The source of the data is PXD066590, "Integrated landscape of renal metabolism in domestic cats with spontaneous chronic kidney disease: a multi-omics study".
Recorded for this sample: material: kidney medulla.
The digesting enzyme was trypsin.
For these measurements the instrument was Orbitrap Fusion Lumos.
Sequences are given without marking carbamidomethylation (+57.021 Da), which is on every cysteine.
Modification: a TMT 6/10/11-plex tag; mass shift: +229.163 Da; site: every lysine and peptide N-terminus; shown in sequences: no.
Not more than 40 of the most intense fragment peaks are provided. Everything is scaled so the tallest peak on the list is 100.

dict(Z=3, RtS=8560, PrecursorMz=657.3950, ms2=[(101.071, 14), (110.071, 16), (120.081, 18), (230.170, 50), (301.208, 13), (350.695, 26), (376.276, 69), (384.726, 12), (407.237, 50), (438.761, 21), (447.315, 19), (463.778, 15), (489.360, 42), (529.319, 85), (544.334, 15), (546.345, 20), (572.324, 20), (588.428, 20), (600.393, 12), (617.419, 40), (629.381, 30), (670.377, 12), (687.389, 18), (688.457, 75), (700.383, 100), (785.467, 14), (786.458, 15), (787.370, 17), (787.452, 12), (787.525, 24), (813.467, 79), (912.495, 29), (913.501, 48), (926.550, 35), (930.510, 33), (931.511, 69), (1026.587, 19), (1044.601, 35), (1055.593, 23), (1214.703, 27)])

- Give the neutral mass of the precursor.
  1969.163 Da, from (m/z − 1.00728) × 3.

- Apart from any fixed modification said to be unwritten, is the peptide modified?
  Nope.

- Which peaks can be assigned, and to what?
  376.28: y1
489.36: y2
617.42: y3
688.46: y4
787.53: y5
572.32: b4
700.38: b5
813.47: b6
926.55: b7
1055.59: b8
600.39: y3-NH3
544.33: a4
785.47: a6
101.07: Imm-Q
230.17: cleaved tag

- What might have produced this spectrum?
  SPSAQLLEQVAQLK
ID confidence: very strong, 99%

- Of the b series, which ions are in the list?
  b4, b5, b6, b7 and b8.

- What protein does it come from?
  Dynactin subunit 1 (DCTN1, A0ABI7YC85), residues 1181 to 1194.